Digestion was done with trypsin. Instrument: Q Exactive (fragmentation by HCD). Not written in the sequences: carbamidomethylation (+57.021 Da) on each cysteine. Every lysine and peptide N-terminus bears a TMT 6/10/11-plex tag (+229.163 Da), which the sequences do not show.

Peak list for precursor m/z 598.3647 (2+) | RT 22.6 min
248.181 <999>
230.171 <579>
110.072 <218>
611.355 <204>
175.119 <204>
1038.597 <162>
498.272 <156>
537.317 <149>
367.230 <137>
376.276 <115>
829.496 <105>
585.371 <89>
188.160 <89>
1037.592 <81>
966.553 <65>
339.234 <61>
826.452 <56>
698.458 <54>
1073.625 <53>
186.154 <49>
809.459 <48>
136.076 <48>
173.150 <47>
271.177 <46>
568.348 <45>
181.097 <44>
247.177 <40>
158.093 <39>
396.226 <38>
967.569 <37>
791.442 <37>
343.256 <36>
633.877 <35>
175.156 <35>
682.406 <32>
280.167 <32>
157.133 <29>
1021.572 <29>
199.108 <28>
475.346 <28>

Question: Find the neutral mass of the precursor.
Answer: The m/z less the proton mass (1.00728), all multiplied by 2, is 1194.715 Da.

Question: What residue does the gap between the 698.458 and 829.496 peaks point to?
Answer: With a residue mass of 131.040, methionine (M) matches the gap of 131.038.

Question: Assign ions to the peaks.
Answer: 175.119 -> y(1), 585.371 -> y(5), 698.458 -> y(6), 829.496 -> y(7), 367.230 -> b(1), 498.272 -> b(2), 611.355 -> b(3), 809.459 -> b(5), 158.093 -> y(1)-NH3, 271.177 -> y(2)-NH3, 568.348 -> y(5)-NH3, 791.442 -> b(5)-H2O, 396.226 -> b(5)-H2O++, 339.234 -> a(1), 110.072 -> imm(H), 230.171 -> intact tag

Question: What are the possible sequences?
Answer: HMLPTVLR, probability 99%

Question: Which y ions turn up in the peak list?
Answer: y1, y5, y6 and y7.

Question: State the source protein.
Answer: Serine/threonine-protein phosphatase 2A 65 kDa regulatory subunit A alpha isoform (PPP2R1A, P30153), residues 520 to 527.

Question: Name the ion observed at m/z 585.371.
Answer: At m/z 585.371 the ion is y(5), which denotes the last 5 residues (PTVLR), charge 1+.